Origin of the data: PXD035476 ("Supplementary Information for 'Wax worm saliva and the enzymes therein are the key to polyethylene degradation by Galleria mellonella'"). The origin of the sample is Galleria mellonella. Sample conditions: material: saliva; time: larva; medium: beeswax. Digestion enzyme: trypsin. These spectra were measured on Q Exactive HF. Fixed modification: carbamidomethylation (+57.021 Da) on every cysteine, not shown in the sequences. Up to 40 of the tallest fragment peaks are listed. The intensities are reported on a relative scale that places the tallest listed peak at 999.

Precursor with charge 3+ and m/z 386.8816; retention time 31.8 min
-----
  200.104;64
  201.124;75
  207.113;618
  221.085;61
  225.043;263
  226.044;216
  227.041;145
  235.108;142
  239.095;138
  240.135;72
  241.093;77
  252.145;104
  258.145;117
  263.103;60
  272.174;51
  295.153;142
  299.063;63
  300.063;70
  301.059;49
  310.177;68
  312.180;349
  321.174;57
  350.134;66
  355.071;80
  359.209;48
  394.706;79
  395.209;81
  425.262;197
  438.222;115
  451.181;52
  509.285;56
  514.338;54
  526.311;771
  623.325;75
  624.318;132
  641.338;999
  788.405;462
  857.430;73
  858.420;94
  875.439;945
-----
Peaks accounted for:
312.180 y2 +HR
425.262 y3 +I
526.311 y4 +T
641.338 y5 +D
321.174 y5(2+)
788.405 y6 +F
394.706 y6(2+)
875.439 y7 +S
438.222 y7(2+)
295.153 y2-NH3
509.285 y4-NH3
623.325 y5-H2O
857.430 y7-H2O
858.420 y7-NH3
201.124 internal LS
207.113 internal SF-CO
235.108 internal SF
240.135 internal GLS-H2O
258.145 internal GLS
263.103 internal FD
350.134 internal SFD
451.181 internal SFDT
395.209 y6(2+) M+1
Peptide call: IGLSFDTIHR
Confidence in the match: high
PTMs: none; Precursor error: +3.2 ppm; Matched intensity: 77%; Bonds covered: 6 of 9; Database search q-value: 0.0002; Protein: Carboxypeptidase B-like (LOC113513300, A0A6J3BX79); Position in protein: 116-125; Taxon: Galleria mellonella; Order not fixed by the main ion series: I1-L3, H9-R10